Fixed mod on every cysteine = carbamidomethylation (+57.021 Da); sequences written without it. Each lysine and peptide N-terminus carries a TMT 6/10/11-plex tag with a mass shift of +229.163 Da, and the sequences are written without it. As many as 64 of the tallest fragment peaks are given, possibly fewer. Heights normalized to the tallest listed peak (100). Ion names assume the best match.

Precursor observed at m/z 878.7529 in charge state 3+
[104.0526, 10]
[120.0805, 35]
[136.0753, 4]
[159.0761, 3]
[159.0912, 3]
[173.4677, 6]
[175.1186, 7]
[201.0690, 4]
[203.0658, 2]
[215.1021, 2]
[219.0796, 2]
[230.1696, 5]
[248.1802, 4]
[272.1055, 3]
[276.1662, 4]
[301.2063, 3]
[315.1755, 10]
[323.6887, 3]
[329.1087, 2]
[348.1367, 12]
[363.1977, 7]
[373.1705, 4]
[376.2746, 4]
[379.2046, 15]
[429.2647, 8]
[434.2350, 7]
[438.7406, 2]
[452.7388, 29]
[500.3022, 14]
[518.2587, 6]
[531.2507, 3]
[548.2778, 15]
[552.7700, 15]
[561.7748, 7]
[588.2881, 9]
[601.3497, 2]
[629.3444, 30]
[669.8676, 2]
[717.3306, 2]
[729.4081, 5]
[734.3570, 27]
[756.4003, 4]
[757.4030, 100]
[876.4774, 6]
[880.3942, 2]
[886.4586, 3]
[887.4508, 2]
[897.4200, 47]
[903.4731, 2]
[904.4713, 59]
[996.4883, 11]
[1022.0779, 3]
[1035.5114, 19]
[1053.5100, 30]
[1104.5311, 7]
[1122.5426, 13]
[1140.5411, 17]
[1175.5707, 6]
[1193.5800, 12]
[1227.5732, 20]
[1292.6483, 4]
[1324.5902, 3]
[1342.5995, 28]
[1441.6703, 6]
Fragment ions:
175.1186 → y1
276.1662 → y2
363.1977 → y3
434.2350 → y4
548.2778 → y5
734.3570 → y6
897.4200 → y7
996.4883 → y8
1053.5100 → y9
1140.5411 → y10
1227.5732 → y11
1342.5995 → y12
1441.6703 → y13
301.2063 → b1
429.2647 → b2
500.3022 → b3
629.3444 → b4
757.4030 → b5
904.4713 → b6
1035.5114 → b7
1122.5426 → b8
1193.5800 → b9
1292.6483 → b10
531.2507 → y5-NH3
717.3306 → y6-NH3
880.3942 → y7-NH3
518.2587 → y9-H2O++
561.7748 → y10-H2O++
1324.5902 → y12-H2O
886.4586 → b6-H2O
887.4508 → b6-NH3
1104.5311 → b8-H2O
1175.5707 → b9-H2O
601.3497 → a4
729.4081 → a5
876.4774 → a6
159.0761 → int SA
201.0690 → int MS-H2O
203.0658 → int DS
215.1021 → int VD
219.0796 → int MS
373.1705 → int SAVD
104.0526 → immonium M
120.0805 → immonium F
136.0753 → immonium Y
159.0912 → immonium W
230.1696 → intact tag
Best hit: AQAEQFMSAVDSSGVYWNASTR
Confidence: confident, 99%
Chemical formula: C111[13C]4H173N30[15N]O38S
Error: -0.5 ppm
Protein: glutamate-5-semialdehyde dehydrogenase (CTHT_0051500, G0SDE5)
Organism: Chaetomium thermophilum

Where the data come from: The sample analysed here came from Thermochaetoides thermophila. Experimental condition: strain: CGMCC 3.17990; material: mycelium; medium: CCM medium; time: 3 days growth; temperature: 30, 50 and 55 °C mixed in one TMT set; fraction: 9. Protease used: trypsin. The fragmentation method was HCD, and the measurements were made on Q Exactive Plus.